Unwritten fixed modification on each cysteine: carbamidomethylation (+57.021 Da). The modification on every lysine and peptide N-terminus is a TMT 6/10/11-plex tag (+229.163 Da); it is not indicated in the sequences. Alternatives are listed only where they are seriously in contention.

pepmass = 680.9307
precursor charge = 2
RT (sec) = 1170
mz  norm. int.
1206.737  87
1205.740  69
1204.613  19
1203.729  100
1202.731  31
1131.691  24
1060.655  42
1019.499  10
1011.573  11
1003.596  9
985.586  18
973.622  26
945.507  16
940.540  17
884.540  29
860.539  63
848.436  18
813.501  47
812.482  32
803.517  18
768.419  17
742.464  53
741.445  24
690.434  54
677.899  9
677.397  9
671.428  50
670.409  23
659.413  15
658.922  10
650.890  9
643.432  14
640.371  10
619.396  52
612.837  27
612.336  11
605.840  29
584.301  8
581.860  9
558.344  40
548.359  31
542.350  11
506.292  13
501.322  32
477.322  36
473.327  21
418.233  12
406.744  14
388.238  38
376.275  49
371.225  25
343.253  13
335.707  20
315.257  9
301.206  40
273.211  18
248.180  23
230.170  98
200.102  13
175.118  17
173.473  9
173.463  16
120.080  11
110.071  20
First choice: ASLGLAAATK
Probability correct: 99%
Chemical formula: C55[13C]8H111N13[15N]2O17 | Intensity explained: 51% | Source protein: Nucleoporin SEH1 (SEH1, G0S450) | Location: 311-320 | Protein's organism: Chaetomium thermophilum | Residues whose order the peaks leave open: none
Matched peaks: whole tag (230.170) | a1 (273.211) | b1 (301.206) | internal-SLGL (371.225) | y1 (376.275) | b2 (388.238) | a3 (473.327) | y2 (477.322) | b3 (501.322) | y3 (548.359) | b4 (558.344) | y4 (619.396) | a5 (643.432) | b5 (671.428) | y5 (690.434) | b6 (742.464) | y6 (803.517) | b7 (813.501) | y7 (860.539) | b8 (884.540) | y8 (973.622) | b9 (985.586) | y9 (1060.655)

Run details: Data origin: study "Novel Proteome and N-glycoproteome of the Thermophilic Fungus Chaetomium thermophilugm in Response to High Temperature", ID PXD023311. Sampled organism(s): Thermochaetoides thermophila. Conditions of this sample: strain: CGMCC 3.17990; material: mycelium; medium: CCM medium; time: 3 days growth; temperature: 30, 50 and 55 °C mixed in one TMT set; fraction: 5. Protease for the digest: trypsin. Instrument: Q Exactive Plus, HCD.